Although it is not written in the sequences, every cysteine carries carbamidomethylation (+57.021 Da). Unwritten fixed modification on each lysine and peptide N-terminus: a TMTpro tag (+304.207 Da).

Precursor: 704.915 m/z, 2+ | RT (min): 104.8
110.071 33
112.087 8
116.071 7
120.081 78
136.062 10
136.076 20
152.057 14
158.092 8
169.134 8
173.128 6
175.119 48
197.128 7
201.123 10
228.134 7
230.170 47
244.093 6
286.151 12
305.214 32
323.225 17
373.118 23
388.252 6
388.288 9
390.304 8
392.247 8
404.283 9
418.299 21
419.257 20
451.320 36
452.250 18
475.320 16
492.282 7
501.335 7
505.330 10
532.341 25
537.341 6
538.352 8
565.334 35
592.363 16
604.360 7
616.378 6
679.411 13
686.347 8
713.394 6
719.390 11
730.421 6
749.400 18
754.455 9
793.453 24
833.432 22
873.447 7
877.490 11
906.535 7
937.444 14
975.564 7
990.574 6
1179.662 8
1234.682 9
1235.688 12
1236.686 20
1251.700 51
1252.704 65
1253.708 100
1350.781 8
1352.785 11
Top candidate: NIFNISLQR
Confidence in the match: 99%
Formula: C57[13C]7H106N16[15N]2O17
Monoisotopic mass: 1407.8159 Da
Share of listed intensity explained: 28%
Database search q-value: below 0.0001
Organism: Homo sapiens
Neutral mass: 1407.815 Da
Residues whose order the peaks leave open: S6-Q8
Labelled peaks: 112.087 (imm(R-NH3)); 120.081 (imm(F)); 158.092 (y1-NH3); 175.119 (y1); 286.151 (y2-NH3); 305.214 (tag ion); 419.257 (b1); 532.341 (b2); 616.378 (y5); 679.411 (b3); 713.394 (y6-NH3); 730.421 (y6); 793.453 (b4); 877.490 (y7); 906.535 (b5); 975.564 (b6-H2O); 990.574 (y8)

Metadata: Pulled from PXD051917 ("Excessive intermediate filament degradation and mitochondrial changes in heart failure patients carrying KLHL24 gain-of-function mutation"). Sample from Homo sapiens. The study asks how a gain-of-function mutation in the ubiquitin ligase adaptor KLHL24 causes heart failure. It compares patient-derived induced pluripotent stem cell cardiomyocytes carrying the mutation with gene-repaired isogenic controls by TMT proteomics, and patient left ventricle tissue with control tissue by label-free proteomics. Protease for the digest: trypsin. The fragmentation method was HCD, and the measurements were made on Orbitrap Exploris 480.